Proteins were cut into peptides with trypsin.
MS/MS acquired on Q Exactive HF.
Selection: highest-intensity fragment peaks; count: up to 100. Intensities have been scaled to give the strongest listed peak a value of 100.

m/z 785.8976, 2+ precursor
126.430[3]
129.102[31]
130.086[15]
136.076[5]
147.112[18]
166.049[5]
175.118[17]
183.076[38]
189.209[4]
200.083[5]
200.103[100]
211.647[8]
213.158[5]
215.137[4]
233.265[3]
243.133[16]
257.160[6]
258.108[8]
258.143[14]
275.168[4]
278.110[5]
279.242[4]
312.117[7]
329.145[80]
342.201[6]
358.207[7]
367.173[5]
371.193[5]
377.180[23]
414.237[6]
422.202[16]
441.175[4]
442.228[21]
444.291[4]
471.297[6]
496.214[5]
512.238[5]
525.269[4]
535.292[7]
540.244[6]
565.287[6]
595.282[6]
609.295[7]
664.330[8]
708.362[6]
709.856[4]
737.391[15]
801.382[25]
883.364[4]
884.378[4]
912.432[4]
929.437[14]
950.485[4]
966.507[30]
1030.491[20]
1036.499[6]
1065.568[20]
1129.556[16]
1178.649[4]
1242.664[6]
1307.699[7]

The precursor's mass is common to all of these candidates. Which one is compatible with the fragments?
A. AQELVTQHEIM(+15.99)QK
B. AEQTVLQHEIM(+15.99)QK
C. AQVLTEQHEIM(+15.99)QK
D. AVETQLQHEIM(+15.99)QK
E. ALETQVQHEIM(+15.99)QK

Candidate A, AQELVTQHEIM(+15.99)QK. Per candidate, the matched b and y ions number 15 for A, 10 for B, 9 for C, 8 for D and 8 for E.

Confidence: 99%
Assignments:
y1-H2O: 129.102
y1-NH3: 130.086
y1: 147.112
b2-NH3: 183.076
b2: 200.103
int LV: 213.158
int EL-CO: 215.137
int EL: 243.133
y2-H2O: 257.160
int QE: 258.108
y2-NH3: 258.143
y2: 275.168
b3-NH3: 312.117
b3: 329.145
int ELV: 342.201
y3-CH4SO: 358.207
int TQH: 367.173
int QEL: 371.193
y3: 422.202
b4: 442.228
int TQHE: 496.214
y4: 535.292
y9^2: 565.287
y5: 664.330
y6-CH4SO: 737.391
y6: 801.382
y7-NH3: 912.432
y7: 929.437
y8: 1030.491
b9: 1036.499
y9-CH4SO: 1065.568
y9: 1129.556
y10-CH4SO: 1178.649
y10: 1242.664